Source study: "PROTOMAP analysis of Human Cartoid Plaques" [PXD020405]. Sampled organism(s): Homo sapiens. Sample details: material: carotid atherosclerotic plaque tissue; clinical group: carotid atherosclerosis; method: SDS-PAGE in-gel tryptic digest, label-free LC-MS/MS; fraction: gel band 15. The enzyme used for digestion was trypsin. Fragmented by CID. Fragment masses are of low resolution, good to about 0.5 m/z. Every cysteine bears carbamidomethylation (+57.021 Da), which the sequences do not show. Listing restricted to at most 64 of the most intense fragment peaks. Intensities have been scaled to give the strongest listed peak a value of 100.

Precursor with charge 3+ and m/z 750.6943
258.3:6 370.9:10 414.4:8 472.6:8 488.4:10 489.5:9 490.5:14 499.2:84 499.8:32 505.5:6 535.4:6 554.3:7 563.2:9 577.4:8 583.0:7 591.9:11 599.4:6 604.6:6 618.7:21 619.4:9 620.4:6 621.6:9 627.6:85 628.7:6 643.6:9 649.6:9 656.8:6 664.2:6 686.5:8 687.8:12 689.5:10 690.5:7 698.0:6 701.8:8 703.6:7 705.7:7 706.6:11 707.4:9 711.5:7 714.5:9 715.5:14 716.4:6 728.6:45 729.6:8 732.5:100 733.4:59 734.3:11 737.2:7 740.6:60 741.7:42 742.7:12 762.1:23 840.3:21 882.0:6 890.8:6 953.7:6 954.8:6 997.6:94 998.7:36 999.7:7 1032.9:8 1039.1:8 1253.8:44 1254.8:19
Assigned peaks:
y5 643.6
y6 740.6
y6²⁺ 370.9
y8 997.6
y12²⁺ 649.6
y14²⁺ 762.1
y16²⁺ 890.8
b5 599.4
b6 728.6
b8 953.7
b12 1253.8
b12²⁺ 627.6
b6-NH3 711.5
b12-H2O²⁺ 618.7
y11²⁺ or b11²⁺ 591.9
b6 iso1 729.6
y8 iso1 998.7
b12 iso1 1254.8
Assignment: RSVQQEPQN(+0.98)GGAPCPPLEER
Conf.: 90%
Runners-up: none
Modifications: deamidation on N9; Formula: C92H148N30O34S; Intensity explained: 43%; From protein: Somatomedin-B and thrombospondin type-1 domain-containing protein (SBSPON, Q8IVN8); Taxon: Homo sapiens